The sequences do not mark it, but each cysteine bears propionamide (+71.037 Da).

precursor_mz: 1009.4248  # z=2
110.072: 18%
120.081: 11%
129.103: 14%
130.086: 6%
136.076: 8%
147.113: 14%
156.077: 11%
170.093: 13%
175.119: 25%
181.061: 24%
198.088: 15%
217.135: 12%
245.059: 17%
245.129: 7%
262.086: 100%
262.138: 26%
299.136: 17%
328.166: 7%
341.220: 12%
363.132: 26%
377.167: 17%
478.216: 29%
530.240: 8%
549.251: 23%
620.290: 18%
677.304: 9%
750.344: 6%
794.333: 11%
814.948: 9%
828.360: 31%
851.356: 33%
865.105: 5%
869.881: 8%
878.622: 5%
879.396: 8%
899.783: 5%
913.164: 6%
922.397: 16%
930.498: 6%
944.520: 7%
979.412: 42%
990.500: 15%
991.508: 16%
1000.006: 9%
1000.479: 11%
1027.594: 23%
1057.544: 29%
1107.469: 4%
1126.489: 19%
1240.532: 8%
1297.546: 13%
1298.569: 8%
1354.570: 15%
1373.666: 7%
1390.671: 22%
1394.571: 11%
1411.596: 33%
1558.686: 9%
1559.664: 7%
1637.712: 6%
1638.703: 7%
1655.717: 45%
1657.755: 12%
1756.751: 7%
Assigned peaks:
* 147.113 = y1
* 262.138 = y2
* 377.167 = y3
* 478.216 = y4
* 549.251 = y5
* 620.290 = y6
* 794.333 = y7
* 851.356 = y8
* 922.397 = y9
* 979.412 = y10
* 1126.489 = y11
* 1240.532 = y12
* 1297.546 = y13
* 1354.570 = y14
* 1411.596 = y15
* 1655.717 = y17
* 828.360 = y17²⁺
* 1756.751 = y18
* 262.086 = b2
* 363.132 = b3
* 129.103 = y1-H2O
* 130.086 = y1-NH3
* 1394.571 = y15-NH3
* 1637.712 = y17-H2O
* 1638.703 = y17-NH3
* 869.881 = y18-H2O²⁺
* 198.088 = b2-CH4SO
* 245.059 = b2-NH3
* 299.136 = b3-CH4SO
* 217.135 = PF-CO internal
* 245.129 = PF internal
* 530.240 = PFGGGN internal
* 120.081 = immonium F
Proposed peptide: NM(ox)TPFGGGNFGAGCAATDDK (prob. 0.99)
Molecular formula: C83H124N24O31S2
Mass error: +2.2 ppm
Matched intensity: 65%
Bond coverage: 17 of 19
Residues whose order the peaks leave open: N1-M2, P4-F5

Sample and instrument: The digest was prepared with trypsin. Acquisition was done on Q Exactive.